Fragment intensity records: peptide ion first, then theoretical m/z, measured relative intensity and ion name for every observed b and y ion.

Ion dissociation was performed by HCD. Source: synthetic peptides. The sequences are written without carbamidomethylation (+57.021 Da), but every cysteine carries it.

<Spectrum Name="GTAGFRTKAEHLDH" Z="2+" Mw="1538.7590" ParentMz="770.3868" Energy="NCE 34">
<m_z>156.077 159.076 271.104 287.135 384.188 521.247 578.797 590.305 627.323 635.339 650.289 691.352 692.852 721.326 819.447 890.484 950.469 1019.527 1156.586 1269.670 1310.660 1384.697</m_z>
<rel_int>1.00 0.04 0.77 0.03 0.27 0.15 0.44 0.07 0.03 0.39 0.02 0.04 0.74 0.05 0.11 0.08 0.02 0.33 0.27 0.20 0.02 0.39</rel_int>
<ion>"y1" "b2" "y2" "b4" "y3" "y4" "b11++" "b6" "y10++" "b12++" "y5" "b7" "b13++" "y6" "b8" "b9" "y8" "b10" "b11" "b12" "y11" "b13"</ion>
</Spectrum>

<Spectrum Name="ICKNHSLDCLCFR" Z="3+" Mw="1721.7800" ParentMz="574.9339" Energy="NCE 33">
<m_z>175.119 274.122 322.187 370.679 378.170 427.221 482.218 484.735 564.750 595.302 604.271 661.292 725.340 740.351 755.333 805.355 870.360 968.462 983.444 1070.476 1128.492 1207.535 1321.578</m_z>
<rel_int>0.22 0.18 0.12 0.16 0.02 0.04 0.39 0.11 0.04 0.25 0.20 0.20 0.41 0.13 0.59 1.00 0.60 0.03 0.35 0.40 0.02 0.15 0.08</rel_int>
<ion>"y1" "b2" "y2" "b6++" "y5++" "b7++" "y3" "b8++" "b9++" "y4" "y9++" "y10++" "y11++" "b6" "y5" "y12++" "y6" "b8" "y7" "y8" "b9" "y9" "y10"</ion>
</Spectrum>

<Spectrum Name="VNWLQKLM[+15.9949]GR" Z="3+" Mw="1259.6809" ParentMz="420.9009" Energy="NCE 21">
<m_z>175.119 214.119 232.140 246.634 310.681 374.710 379.176 400.198 431.252 513.282 515.281 524.292 581.313 620.355 641.341 748.413 861.497</m_z>
<rel_int>0.01 0.21 0.01 0.01 0.04 0.14 0.03 0.05 0.30 0.01 0.01 1.00 0.55 0.04 0.01 0.04 0.01</rel_int>
<ion>"y1" "b2" "y2" "y4++" "y5++" "y6++" "y3" "b3" "y7++" "b4" "b8++" "y8++" "y9++" "y5" "b5" "y6" "y7"</ion>
</Spectrum>

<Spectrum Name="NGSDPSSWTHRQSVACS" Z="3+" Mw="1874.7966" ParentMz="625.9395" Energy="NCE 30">
<m_z>106.050 172.072 259.104 266.081 337.118 659.802 703.318 751.844 807.378 809.357 852.873 881.384 944.437 1045.484</m_z>
<rel_int>0.06 0.12 0.04 0.16 0.05 0.10 0.10 1.00 0.05 0.15 0.09 0.17 0.06 0.08</rel_int>
<ion>"y1" "b2" "b3" "y2" "y3" "y11++" "y12++" "y13++" "y7" "y14++" "y15++" "y16++" "y8" "y9"</ion>
</Spectrum>

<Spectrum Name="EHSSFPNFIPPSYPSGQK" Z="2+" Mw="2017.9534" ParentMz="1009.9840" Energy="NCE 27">
<m_z>267.109 354.141 441.173 516.278 588.241 679.341 766.373 863.426 946.405 960.479 1059.489 1073.563 1220.631 1431.727 1503.690 1578.795 1665.827 1752.859</m_z>
<rel_int>0.12 0.05 0.03 0.12 0.14 0.03 0.01 0.06 0.10 1.00 0.34 0.07 0.01 0.21 0.02 0.01 0.01 0.01</rel_int>
<ion>"b2" "b3" "b4" "y5" "b5" "y6" "y7" "y8" "b8" "y9" "b9" "y10" "y11" "y13" "b13" "y14" "y15" "y16"</ion>
</Spectrum>

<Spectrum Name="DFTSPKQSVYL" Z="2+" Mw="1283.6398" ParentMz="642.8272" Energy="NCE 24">
<m_z>132.102 263.103 295.165 364.150 394.234 402.698 417.740 446.214 451.182 461.256 481.266 495.748 511.779 548.235 577.280 609.324 676.330 737.419 804.389 834.472 891.421 921.504 990.489 1022.552 1153.552</m_z>
<rel_int>0.12 0.12 1.00 0.08 0.01 0.01 0.03 0.05 0.02 0.01 0.01 0.07 0.03 0.01 0.06 0.01 0.01 0.01 0.03 0.15 0.13 0.09 0.74 0.08 0.09</rel_int>
<ion>"y1" "b2" "y2" "b3" "y3" "b7++" "y7++" "b8++" "b4" "y8++" "y4" "b9++" "y9++" "b5" "b10++" "y5" "b6" "y6" "b7" "y7" "b8" "y8" "b9" "y9" "b10"</ion>
</Spectrum>